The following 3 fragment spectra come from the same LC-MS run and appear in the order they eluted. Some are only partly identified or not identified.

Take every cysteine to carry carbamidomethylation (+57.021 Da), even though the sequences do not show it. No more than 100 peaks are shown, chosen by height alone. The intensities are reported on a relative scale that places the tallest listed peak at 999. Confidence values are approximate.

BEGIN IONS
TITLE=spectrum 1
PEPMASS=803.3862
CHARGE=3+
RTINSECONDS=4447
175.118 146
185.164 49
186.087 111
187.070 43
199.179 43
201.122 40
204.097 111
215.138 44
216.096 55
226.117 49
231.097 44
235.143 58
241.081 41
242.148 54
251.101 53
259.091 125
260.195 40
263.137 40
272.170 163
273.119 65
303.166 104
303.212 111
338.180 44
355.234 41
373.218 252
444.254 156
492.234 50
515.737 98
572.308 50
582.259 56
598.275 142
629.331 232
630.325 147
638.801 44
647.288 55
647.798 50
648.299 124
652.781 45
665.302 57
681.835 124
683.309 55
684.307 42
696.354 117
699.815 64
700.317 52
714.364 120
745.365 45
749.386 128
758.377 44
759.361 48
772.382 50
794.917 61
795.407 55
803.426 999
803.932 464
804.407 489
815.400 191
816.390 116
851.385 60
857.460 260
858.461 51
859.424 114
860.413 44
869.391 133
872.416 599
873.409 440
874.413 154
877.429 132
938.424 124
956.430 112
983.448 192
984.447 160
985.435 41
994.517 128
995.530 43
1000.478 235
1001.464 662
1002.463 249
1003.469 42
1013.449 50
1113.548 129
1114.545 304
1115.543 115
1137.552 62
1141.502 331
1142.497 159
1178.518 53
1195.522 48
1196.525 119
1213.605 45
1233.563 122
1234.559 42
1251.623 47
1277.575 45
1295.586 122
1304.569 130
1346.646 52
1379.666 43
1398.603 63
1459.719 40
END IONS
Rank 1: EEVKEVYM[Oxidation]GN[Deamidated]VIQGGEGQAPTR
Assignment confidence: 0.70
Alternative assignments: EEVKEVYM[Oxidation]GNVIQ[Deamidated]GGEGQAPTR (0.20)
The fragments leave the site open.
Assignments (first sequence): 175.118 y1 | 231.097 a2 | 241.081 b2-H2O | 259.091 b2 | 373.218 y3 | 444.254 y4 | 492.234 y10-NH3++ | 572.308 y5 | 598.275 b5-NH3 | 629.331 y6 | 648.299 b11++ | 696.354 b6-H2O | 714.364 b6 | 758.377 y7 | 815.400 y8 | 859.424 b7-H2O | 860.413 b7-NH3 | 872.416 y9 | 877.429 b7 | 983.448 y10-NH3 | 984.447 y10-NH3 isotope | 1000.478 y10 | 1113.548 y11 | 1178.518 b10-H2O | 1196.525 b10 | 1277.575 b11-H2O | 1295.586 b11

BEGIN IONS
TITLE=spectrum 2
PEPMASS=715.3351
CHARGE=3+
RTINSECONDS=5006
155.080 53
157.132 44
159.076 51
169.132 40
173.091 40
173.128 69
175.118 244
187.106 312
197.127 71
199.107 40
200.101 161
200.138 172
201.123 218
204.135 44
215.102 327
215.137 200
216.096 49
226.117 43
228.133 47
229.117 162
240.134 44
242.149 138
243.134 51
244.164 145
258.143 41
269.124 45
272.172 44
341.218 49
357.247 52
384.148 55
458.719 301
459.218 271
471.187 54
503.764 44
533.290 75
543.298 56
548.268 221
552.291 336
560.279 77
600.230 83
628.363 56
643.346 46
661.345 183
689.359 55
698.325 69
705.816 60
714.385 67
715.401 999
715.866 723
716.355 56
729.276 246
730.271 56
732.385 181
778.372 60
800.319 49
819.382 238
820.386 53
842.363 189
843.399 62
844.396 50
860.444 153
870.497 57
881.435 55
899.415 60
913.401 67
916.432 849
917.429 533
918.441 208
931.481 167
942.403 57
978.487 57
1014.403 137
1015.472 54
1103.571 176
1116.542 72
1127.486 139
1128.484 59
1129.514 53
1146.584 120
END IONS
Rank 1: DVAPPM[Oxidation]EEEIVPGNDTTSPK selected as M+2
Assignment confidence: 0.85
Alternative assignments: none close
Modifications: oxidation on M6; Monoisotopic mass: 2140.9834 Da; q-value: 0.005
Assignments: 187.106 a2 | 215.102 b2 | 244.164 y2 | 258.143 a3 | 269.124 PGN internal | 384.148 PGND internal | 458.719 y9++ | 459.218 y9++ isotope | 471.187 PPM[Oxidation]E internal | 533.290 y5 | 600.230 PPM[Oxidation]EE internal | 729.276 PPM[Oxidation]EEE internal | 819.382 y8 | 820.386 y8 isotope | 916.432 y9 | 917.429 y9 isotope | 1014.403 b9 | 1127.486 b10 | 1128.484 b10 isotope

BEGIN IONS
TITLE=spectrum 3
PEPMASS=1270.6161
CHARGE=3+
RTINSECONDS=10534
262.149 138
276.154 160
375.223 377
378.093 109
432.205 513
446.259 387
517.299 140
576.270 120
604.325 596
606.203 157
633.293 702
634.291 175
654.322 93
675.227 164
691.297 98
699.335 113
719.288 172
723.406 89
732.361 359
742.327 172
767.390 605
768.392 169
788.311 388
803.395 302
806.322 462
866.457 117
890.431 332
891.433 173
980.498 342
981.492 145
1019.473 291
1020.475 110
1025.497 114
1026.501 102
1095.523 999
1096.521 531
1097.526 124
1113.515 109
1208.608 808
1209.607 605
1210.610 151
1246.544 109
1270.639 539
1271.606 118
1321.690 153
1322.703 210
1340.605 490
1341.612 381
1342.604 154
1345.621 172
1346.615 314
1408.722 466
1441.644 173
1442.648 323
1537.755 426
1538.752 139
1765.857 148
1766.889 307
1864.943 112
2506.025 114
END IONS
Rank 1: LDDM[Oxidation]DLSPETLVGGEN[Deamidated]GALVEVESLLDNVYSAAVEK selected as M+1
Assignment confidence: 0.55
Alternative assignments: LDDM[Oxidation]DLSPETLVGGENGALVEVESLLDNVYSAAVEK selected as M+2 (0.30)
The 1 Da shift has two readings: isotope or deamidation.
Assignments (first sequence): 276.154 y2 | 375.223 y3 | 378.093 DDM[Oxidation] internal | 446.259 y4 | 517.299 y5 | 604.325 y6 | 606.203 b5 | 691.297 a6 | 719.288 b6 | 767.390 y7 | 768.392 y7 isotope | 788.311 b7-H2O | 806.322 b7 | 866.457 y8 | 980.498 y9 | 981.492 y9 isotope | 1095.523 y10 | 1096.521 y10 isotope | 1097.526 y10 2nd isotope | 1208.608 y11 | 1209.607 y11 isotope | 1210.610 y11 2nd isotope | 1246.544 b11 | 1321.690 y12 | 1322.703 y12 isotope | 1345.621 b12 | 1346.615 b12 isotope | 1408.722 y13 | 1441.644 b14-H2O | 1442.648 b14-H2O isotope | 1537.755 y14 | 1538.752 y14 isotope | 1864.943 y17

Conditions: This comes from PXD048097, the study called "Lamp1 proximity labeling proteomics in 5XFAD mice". Source organism: Mus musculus. Recorded for this sample: treatment: proximity labeling with Lamp1 bait. Protein cleavage by trypsin. Setup: Q Exactive, HCD.